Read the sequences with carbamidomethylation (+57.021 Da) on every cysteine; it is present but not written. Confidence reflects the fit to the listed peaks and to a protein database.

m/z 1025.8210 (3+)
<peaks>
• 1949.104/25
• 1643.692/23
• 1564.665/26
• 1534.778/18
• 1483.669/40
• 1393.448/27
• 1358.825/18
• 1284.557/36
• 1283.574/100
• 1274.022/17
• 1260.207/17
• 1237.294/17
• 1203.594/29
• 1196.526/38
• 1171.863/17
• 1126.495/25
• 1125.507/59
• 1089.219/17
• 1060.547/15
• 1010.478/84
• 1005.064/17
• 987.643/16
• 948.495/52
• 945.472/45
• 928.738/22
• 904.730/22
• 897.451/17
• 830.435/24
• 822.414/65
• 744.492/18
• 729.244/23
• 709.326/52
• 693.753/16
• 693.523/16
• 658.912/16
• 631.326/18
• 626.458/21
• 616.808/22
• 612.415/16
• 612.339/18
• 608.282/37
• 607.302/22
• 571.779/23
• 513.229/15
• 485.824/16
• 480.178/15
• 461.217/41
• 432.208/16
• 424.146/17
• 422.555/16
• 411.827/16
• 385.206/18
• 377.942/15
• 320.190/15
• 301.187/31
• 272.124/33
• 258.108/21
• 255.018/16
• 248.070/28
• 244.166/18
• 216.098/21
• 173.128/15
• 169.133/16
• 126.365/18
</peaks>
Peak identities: y2 at 244.166, y3 at 301.187, y4 at 461.217, y5 at 608.282, y6 at 709.326, y7 at 822.414, y9 at 1010.478, y10 at 1125.507, y11 at 1196.526, y12 at 1283.574, y14 at 1483.669, y15 at 1643.692, b7 at 830.435, b8 at 945.472, b10-H2O++ at 571.779, b11-H2O++ at 607.302, internal QS at 216.098, internal SC at 248.070, internal PSNVD at 513.229
Proposed peptide: YRLPSNVDQSALSCSLSADGMLTFCGPK selected as M+1, probability 0.90
PTMs: only the fixed ones
Molecular formula: C130H208N36O44S3
Share of listed intensity explained: 46%
Bond coverage: 14 of 27
Protein match: Alpha-crystallin A chain (CRYAA, P02489)
Protein's organism: Homo sapiens
Precursor neutral mass: 3074.441 Da (M+1 peak)
Residues whose order the peaks leave open: Y1-V7, Q9-S13, S15-L16, G20-M21, P27-K28

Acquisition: The analysed material came from Homo sapiens. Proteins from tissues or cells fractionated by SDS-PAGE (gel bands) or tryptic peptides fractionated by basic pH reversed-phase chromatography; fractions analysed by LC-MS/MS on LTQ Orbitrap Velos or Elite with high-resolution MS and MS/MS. Conditions of this sample: clinical group: histologically normal; time: adult; material: retina; extract: basic reversed-phase peptide fractionation; method: basic reversed-phase fractionation, LTQ Orbitrap Elite; fraction: 24. The protease here was trypsin. Fragmented by HCD.